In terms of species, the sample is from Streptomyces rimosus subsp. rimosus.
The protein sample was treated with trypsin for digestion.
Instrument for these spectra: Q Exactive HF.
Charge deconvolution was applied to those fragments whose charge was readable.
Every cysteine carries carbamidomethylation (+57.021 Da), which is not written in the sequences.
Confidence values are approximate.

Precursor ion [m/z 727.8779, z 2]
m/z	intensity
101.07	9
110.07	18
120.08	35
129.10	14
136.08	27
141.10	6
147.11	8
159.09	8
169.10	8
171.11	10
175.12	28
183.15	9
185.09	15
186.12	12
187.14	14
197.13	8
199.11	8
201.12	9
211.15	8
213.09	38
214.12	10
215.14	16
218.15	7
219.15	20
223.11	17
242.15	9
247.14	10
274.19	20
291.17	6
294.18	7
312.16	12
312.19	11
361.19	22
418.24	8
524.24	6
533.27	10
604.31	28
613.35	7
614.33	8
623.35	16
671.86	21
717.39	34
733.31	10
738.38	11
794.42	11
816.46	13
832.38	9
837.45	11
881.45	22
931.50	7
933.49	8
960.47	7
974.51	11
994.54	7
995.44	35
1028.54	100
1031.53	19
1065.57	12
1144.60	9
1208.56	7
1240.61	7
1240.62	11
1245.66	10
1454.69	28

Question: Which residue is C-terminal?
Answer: Arginine, written R.

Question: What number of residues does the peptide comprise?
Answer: It has 14 residues.

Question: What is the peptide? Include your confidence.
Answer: LTPDPDVLADTAAR
P(correct): 99%

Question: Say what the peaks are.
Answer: 175.12 (y1) | 418.24 (y4) | 533.27 (y5) | 604.31 (y6) | 717.39 (y7) | 816.46 (y8) | 931.50 (y9) | 1028.54 (y10) | 1240.61 (y12) | 215.14 (b2) | 312.19 (b3) | 197.13 (b2-H2O) | 294.18 (b3-H2O) | 187.14 (a2) | 312.16 (internal PDV) | 524.24 (internal PDPDV)

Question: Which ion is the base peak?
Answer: The ion observed at m/z 1028.54 is y10. It represents the last 10 residues (PDVLADTAAR), charge 1+.

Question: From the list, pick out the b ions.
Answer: b2 and b3.

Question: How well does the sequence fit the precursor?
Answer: The expected m/z is 727.8779, making the error 0.0 ppm.

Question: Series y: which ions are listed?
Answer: y1, y4, y5, y6, y7, y8, y9, y10 and y12.